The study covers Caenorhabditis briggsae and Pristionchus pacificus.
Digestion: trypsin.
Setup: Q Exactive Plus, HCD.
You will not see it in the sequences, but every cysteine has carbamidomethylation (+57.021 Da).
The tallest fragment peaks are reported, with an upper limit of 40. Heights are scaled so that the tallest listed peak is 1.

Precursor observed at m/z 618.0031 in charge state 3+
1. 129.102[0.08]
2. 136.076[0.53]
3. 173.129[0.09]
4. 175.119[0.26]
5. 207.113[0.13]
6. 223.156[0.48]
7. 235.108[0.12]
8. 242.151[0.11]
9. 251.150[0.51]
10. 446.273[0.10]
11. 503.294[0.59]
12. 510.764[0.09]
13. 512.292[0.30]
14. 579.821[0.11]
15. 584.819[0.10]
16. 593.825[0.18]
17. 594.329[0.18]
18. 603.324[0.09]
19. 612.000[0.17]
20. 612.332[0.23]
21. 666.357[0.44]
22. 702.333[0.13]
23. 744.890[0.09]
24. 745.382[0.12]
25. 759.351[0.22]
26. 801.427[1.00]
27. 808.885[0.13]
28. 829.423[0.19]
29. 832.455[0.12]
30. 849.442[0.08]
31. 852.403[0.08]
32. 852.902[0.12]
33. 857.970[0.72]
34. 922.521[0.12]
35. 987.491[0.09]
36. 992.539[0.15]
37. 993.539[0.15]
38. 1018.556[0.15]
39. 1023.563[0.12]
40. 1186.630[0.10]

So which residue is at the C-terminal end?
R, arginine.

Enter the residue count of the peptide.
Its length is 16 residues.

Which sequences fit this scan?
HLLRPTFGTYYGTAVR 0.99

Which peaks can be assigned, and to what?
136.076: imm. Y, 175.119: y1, 223.156: a2, 251.150: b2, 446.273: y4, 503.294: y5, 512.292: b9^2+, 584.819: b10-H2O^2+, 593.825: b10^2+, 594.329: b10^2+ isotope, 612.000: precursor-H2O^3+, 612.332: precursor-NH3^3+, 666.357: y6, 744.890: y13^2+, 745.382: b13-H2O^2+, 801.427: y14^2+, 829.423: y7, 857.970: y15^2+, 922.521: b8, 987.491: y9, 1186.630: b10